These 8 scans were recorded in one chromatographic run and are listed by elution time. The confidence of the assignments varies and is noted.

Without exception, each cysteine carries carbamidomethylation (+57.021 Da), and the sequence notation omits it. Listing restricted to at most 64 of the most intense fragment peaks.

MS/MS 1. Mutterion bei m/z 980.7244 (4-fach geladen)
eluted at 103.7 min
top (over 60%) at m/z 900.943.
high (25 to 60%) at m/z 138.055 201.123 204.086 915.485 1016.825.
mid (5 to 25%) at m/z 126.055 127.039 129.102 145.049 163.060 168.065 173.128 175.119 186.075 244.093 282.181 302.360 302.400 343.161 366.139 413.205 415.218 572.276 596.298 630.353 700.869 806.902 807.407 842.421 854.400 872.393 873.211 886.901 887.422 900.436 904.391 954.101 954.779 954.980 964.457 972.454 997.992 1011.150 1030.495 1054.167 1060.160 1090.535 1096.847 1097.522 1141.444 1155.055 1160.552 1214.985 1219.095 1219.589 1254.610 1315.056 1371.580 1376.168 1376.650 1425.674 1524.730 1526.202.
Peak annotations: 175.119 [y1] | 630.353 [y5] | 915.485 [y8] | 1030.495 [y9] | 700.869 [y12(2+)] | 806.902 [y14(2+)] | 842.421 [y15(2+)] | 997.992 [y18(2+)] | 1219.095 [y22(2+)] | 1254.610 [y23(2+)] | 1376.168 [y25(2+)] | 1425.674 [y26(2+)] | 1524.730 [y28(2+)] | 1016.825 [y28(3+)] | 201.123 [b2] | 415.218 [b4] | 872.393 [b8] | 1097.522 [b31(3+)] | 282.181 [b3-18] | 596.298 [b6-18] | 854.400 [b8-18] | 173.128 [a2] | 343.161 [int. VDQ] | 413.205 [int. PTVD] | 807.407 [y14(2+) 13C] | 1219.589 [y22(2+) 13C] | 1376.650 [y25(2+) 13C]
Sequence: VTVDQAEEPTVDQAEEAISSHAPDLKEN(deam)GIDTEKPR
Reliability: fairly high
Matched intensity: 39%
Cleavages seen: 15 of 35
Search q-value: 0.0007
Protein match: A-kinase anchor protein 5 (Akap5, D3YVF0)

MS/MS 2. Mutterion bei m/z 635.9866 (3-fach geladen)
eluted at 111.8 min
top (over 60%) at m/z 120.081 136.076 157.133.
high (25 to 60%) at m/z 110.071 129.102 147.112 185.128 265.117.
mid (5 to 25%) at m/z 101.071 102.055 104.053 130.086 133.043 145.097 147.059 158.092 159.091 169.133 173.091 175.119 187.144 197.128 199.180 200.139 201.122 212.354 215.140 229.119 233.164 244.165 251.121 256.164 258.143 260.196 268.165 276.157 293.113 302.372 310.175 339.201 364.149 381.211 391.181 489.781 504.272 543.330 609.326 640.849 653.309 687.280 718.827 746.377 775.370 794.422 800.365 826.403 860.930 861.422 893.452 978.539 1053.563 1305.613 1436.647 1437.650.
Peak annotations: 147.112 [y1] | 310.175 [y2] | 381.211 [y3] | 609.326 [y5] | 746.377 [y6] | 893.452 [y7] | 1305.613 [y11] | 653.309 [y11(2+)] | 1436.647 [y12] | 718.827 [y12(2+)] | 775.370 [y13(2+)] | 861.422 [y15(2+)] | 185.128 [b2] | 256.164 [b3] | 129.102 [y1-18] | 130.086 [y1-17] | 339.201 [b4-18] | 157.133 [a2] | 145.097 [int. AT-28] | 173.091 [int. AT] | 187.144 [int. TL-28] | 197.128 [int. TL-18] | 201.122 [int. EV-28] | 215.140 [int. TL] | 229.119 [int. EV] | 102.055 [E immonium] | 104.053 [M immonium] | 110.071 [H immonium] | 120.081 [F immonium] | 136.076 [Y immonium] | 1437.650 [y12 13C]
Sequence: AIATLMS(-h2o)DEVFHDIAYK
Reliability: very low
Runners-up: AIATLMSD(-h2o)EVFHDIAYK - very low; AIATLMSDE(-h2o)VFHDIAYK - very low
Too few site-determining ions to place the modification firmly.

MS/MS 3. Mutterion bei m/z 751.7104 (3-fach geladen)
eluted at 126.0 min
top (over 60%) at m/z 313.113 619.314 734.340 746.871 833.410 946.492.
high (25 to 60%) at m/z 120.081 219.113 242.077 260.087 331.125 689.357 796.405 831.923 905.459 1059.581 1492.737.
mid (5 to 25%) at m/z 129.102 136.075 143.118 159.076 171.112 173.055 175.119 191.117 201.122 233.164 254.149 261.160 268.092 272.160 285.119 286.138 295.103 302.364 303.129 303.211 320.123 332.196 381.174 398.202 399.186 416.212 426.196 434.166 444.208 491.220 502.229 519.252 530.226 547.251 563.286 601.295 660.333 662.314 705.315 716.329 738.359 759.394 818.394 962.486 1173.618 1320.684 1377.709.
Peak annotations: 303.211 [y2] | 619.314 [y6] | 734.340 [y7] | 833.410 [y8] | 946.492 [y9] | 1059.581 [y10] | 1173.618 [y11] | 1320.684 [y12] | 1377.709 [y13] | 689.357 [y13(2+)] | 1492.737 [y14] | 746.871 [y14(2+)] | 796.405 [y15(2+)] | 831.923 [y16(2+)] | 905.459 [y17(2+)] | 173.055 [b2] | 260.087 [b3] | 331.125 [b4] | 444.208 [b5] | 662.314 [b7] | 129.102 [y1-18] | 716.329 [y7-18] | 738.359 [y14-17(2+)] | 242.077 [b3-18] | 313.113 [b4-18] | 426.196 [b5-18] | 303.129 [a4] | 416.212 [a5] | 143.118 [int. AV-28] | 159.076 [int. SA] | 171.112 [int. AV] | 191.117 [int. FA-28] | 219.113 [int. FA] | 233.164 [int. LF-28] | 254.149 [int. SAL-18] | 261.160 [int. LF] | 272.160 [int. SAL] | 286.138 [int. AVN(deam)] | 320.123 [int. N(deam)GF] | 332.196 [int. ALF] | 434.166 [int. N(deam)GFN] | 120.081 [F immonium]
Sequence: GDSALFAVN(deam)GFNILVDGGSDRK
Reliability: high
Matched intensity: 83%
Cleavages seen: 16 of 21

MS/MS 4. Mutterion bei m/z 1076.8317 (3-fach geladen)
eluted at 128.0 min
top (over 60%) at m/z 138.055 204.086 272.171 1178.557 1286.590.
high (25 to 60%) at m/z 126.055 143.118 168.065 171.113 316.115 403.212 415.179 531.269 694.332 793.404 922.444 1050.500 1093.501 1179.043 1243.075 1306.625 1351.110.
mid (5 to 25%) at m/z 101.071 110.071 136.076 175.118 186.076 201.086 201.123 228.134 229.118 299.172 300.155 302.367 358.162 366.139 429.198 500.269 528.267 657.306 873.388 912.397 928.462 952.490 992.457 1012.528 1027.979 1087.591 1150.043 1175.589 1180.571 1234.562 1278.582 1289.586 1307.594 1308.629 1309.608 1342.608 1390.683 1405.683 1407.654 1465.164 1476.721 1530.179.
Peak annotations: 175.118 [y1] | 272.171 [y2] | 403.212 [y3] | 531.269 [y5] | 694.332 [y6] | 793.404 [y7] | 922.444 [y8] | 1050.500 [y9] | 1178.557 [y10] | 1306.625 [y11] | 1405.683 [y12] | 1476.721 [y13] | 992.457 [y17(2+)] | 1027.979 [y18(2+)] | 1093.501 [y19(2+)] | 1150.043 [y20(2+)] | 1243.075 [y22(2+)] | 1286.590 [y23(2+)] | 1351.110 [y24(2+)] | 1407.654 [y25(2+)] | 1465.164 [y26(2+)] | 171.113 [b2] | 300.155 [b3] | 415.179 [b4] | 528.267 [b5] | 657.306 [b6] | 873.388 [b8] | 1289.586 [y11-17] | 1234.562 [y22-17(2+)] | 1342.608 [y24-17(2+)] | 912.397 [b9-18] | 143.118 [a2] | 500.269 [a5] | 201.086 [int. AE] | 201.123 [int. DL-28] | 228.134 [int. VQ] | 229.118 [int. DL] | 299.172 [int. VQA] | 316.115 [int. AED] | 358.162 [int. EDL] | 429.198 [int. AEDL] | 101.071 [Q immonium] | 136.076 [Y immonium]
Sequence: VAEDLESEGLMAEEVQAVQQQEVYGAMPR + a sodium ion in place of a proton (+21.982 Da) (site open)
Reliability: fairly high
Protein match: Spectrin alpha chain, non-erythrocytic 1 (Sptan1, P16546)

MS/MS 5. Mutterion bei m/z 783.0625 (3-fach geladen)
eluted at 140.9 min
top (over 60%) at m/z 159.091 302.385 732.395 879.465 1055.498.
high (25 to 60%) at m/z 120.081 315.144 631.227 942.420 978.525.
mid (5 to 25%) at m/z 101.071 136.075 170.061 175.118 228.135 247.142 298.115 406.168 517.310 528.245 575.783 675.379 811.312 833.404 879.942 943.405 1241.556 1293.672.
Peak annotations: 175.118 [y1] | 517.310 [y5] | 675.379 [y7] | 732.395 [y8] | 879.465 [y9] | 978.525 [y10] | 631.227 [b5] | 942.420 [b8] | 1055.498 [b9] | 528.245 [b9(2+)] | 1241.556 [b10] | 811.312 [b7-18] | 406.168 [b7-18(2+)] | 228.135 [int. QV] | 247.142 [int. VF] | 315.144 [int. WQ] | 101.071 [Q immonium] | 120.081 [F immonium] | 159.091 [W immonium]
Sequence: N(deam)RDEDPTLLWQVFGSATGLAR
Reliability: fairly high
Matched intensity: 80%
Cleavages seen: 10 of 20
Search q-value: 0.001

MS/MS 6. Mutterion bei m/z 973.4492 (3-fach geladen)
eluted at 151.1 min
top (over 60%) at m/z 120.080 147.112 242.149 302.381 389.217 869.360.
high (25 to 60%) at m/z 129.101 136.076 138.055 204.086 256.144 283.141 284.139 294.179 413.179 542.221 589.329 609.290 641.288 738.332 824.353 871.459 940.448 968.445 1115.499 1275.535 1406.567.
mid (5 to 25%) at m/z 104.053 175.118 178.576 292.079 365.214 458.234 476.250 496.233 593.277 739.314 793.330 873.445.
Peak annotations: 147.112 [y1] | 294.179 [y2] | 365.214 [y3] | 609.290 [y5] | 738.332 [y6] | 869.360 [y7] | 968.445 [y8] | 1115.499 [y9] | 1275.535 [y10] | 1406.567 [y11] | 242.149 [b2] | 389.217 [b3] | 589.329 [b5] | 871.459 [b8] | 129.101 [y1-18] | 476.250 [y4-18] | 256.144 [int. PW-28] | 283.141 [int. PGQ] | 284.139 [int. PW] | 292.079 [int. MC] | 413.179 [int. PWE] | 542.221 [int. PWEE] | 641.288 [int. PWEEV] | 104.053 [M immonium] | 120.080 [F immonium]
Sequence: IQFISPGQPWEEVMCFVMEDEAFK picked at isotope +1
Reliability: high
Matched intensity: 72%
Cleavages seen: 14 of 23
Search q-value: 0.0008

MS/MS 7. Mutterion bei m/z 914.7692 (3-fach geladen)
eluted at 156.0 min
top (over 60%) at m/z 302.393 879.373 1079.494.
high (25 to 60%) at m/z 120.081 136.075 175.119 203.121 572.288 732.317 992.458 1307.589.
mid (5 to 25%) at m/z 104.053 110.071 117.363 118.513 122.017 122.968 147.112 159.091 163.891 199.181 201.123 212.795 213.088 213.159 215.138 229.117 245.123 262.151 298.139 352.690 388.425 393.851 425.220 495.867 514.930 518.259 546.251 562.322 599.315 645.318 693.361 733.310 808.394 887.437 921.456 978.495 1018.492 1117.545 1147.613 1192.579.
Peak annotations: 175.119 [y1] | 262.151 [y2] | 425.220 [y3] | 572.288 [y4] | 732.317 [y5] | 879.373 [y6] | 992.458 [y7] | 1079.494 [y8] | 1192.579 [y9] | 1307.589 [y10] | 546.251 [b5] | 645.318 [b6] | 1018.492 [b9] | 1117.545 [b10] | 245.123 [y2-17] | 203.121 [a2] | 518.259 [a5] | 201.123 [int. SL] | 213.159 [int. LV] | 229.117 [int. VE] | 104.053 [M immonium] | 120.081 [F immonium] | 136.075 [Y immonium] | 733.310 [y5 13C]
Sequence: MVDSLVEMLVETSDLSIFCFYSR picked at isotope +1
Reliability: high
Matched intensity: 62%
Cleavages seen: 14 of 22
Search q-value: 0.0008

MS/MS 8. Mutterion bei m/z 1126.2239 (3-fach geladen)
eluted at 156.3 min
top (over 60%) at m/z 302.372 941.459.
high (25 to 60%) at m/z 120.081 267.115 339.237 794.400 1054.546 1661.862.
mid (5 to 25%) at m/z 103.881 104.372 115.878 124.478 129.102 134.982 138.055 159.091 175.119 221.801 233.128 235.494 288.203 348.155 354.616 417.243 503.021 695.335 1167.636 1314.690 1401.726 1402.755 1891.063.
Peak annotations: 175.119 [y1] | 288.203 [y2] | 417.243 [y3] | 695.335 [y5] | 794.400 [y6] | 941.459 [y7] | 1054.546 [y8] | 1167.636 [y9] | 1314.690 [y10] | 1401.726 [y11] | 1661.862 [y13] | 267.115 [a2] | 339.237 [int. PLK] | 348.155 [int. PYS] | 120.081 [F immonium] | 159.091 [W immonium]
Sequence: MYPLKPSWWFCAFPYSFLIFVYDEIR picked at isotope +1
Reliability: fairly high
Matched intensity: 61%
Cleavages seen: 11 of 25
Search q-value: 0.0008

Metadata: Species listed for the study: Mus musculus and Rattus norvegicus. The sample: material: brain membrane fraction; treatment: none (input membranes); method: Q Exactive HF-X, HCD top25. Proteolysis was carried out with trypsin. Dissociation method: HCD.